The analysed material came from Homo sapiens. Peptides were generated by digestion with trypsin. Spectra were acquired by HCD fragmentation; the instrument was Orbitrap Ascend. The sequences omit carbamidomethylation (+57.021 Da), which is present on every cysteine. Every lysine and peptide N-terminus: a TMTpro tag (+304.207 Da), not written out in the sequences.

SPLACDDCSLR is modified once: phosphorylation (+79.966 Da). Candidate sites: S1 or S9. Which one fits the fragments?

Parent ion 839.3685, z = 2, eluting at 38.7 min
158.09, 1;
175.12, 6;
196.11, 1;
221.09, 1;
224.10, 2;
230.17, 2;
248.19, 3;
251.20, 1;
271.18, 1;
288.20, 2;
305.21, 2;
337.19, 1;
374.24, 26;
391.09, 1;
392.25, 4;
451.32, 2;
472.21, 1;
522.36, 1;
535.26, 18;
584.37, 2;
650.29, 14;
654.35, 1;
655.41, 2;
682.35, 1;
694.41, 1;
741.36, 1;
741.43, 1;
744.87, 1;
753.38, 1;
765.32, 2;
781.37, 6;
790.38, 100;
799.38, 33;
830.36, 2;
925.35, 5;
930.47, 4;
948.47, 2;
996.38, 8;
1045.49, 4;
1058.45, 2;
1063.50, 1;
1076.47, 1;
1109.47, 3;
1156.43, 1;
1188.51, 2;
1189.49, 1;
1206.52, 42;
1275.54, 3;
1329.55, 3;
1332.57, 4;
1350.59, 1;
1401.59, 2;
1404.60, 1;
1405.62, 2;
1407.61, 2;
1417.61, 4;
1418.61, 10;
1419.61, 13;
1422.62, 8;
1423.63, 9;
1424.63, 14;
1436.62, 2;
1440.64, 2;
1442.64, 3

Assigned site S1: S(ph)PLACDDCSLR. S1, not S9, is consistent with y4 at 535.26, y5 at 650.29 and y10 at 1206.52.

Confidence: 99%
Fragment matches: y1-NH3 at 158.09, y1 at 175.12, y2-NH3 at 271.18, y2 at 288.20, tag ion at 305.21, CDD internal at 391.09, b1 at 472.21, y4 at 535.26, b3-H3PO4 at 584.37, y5 at 650.29, a3 at 654.35, b4-H3PO4 at 655.41, b3 at 682.35, b4 at 753.38, y6 at 765.32, precursor-H3PO4²⁺ at 790.38, precursor-H2O²⁺ at 830.36, y7 at 925.35, b6-H3PO4 at 930.47, y8 at 996.38, b7-H3PO4 at 1045.49, y9 at 1109.47, y10-H2O at 1188.51, y10-NH3 at 1189.49, y10 at 1206.52